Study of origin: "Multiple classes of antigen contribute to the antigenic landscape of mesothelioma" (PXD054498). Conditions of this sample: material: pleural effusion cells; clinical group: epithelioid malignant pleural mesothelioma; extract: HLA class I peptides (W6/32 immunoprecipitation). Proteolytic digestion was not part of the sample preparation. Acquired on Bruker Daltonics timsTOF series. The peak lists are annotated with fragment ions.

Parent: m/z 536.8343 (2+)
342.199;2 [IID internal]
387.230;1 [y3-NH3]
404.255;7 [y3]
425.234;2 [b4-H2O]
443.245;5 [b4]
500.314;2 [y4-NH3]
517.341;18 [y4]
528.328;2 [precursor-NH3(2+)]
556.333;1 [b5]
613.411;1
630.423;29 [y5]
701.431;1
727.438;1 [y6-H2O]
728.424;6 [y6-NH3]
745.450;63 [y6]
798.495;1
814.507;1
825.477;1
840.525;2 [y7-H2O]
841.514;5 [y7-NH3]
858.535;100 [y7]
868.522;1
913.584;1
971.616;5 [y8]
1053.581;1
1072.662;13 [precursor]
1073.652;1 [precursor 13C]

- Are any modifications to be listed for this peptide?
  No, none to report.

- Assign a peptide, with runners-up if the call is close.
  TIIDILTKR, 0.99

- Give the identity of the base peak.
  The peak at m/z 858.535 is the ion y7, which here means the last 7 residues (IDILTKR), charge 1+.

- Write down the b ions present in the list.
  b4 and b5.